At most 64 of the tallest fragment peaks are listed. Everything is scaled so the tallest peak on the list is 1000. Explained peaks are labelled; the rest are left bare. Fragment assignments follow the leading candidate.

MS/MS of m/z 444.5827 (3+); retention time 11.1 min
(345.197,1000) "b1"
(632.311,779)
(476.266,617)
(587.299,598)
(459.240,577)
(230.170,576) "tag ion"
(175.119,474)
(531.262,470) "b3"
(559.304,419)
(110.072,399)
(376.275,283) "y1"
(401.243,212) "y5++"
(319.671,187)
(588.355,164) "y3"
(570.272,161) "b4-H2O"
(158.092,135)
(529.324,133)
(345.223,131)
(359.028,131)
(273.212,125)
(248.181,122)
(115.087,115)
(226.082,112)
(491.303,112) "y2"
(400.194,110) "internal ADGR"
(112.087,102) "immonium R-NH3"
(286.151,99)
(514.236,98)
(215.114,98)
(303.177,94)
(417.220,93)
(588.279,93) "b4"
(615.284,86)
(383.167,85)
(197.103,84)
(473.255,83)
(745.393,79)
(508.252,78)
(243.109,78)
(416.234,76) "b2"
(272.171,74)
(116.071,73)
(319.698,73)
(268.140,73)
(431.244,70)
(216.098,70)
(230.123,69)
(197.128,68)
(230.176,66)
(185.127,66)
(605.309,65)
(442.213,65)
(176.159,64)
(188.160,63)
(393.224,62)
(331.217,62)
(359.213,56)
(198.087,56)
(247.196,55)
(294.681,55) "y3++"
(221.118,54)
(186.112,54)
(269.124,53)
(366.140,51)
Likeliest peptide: (tmt)-DADGRPDK(tmt) [near certain, 99%]
Modifications: a TMT 6/10/11-plex tag on the N-terminus and a TMT 6/10/11-plex tag on K8; Theoretical neutral mass: 1330.7247 Da; Mass error: +1.2 ppm; Backbone bonds with an ion: 7 of 7; Protein match: Ubiquitin carboxyl-terminal hydrolase 15 (USP15, Q9Y4E8); Organism: Homo sapiens

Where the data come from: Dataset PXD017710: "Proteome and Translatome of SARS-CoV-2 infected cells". The sample originates from Homo sapiens. Conditions of this sample: run type: fraction series; material: cells; fraction: 1. The enzyme used for digestion was trypsin. For these measurements the instrument was Q Exactive HF and fragmentation was done by HCD.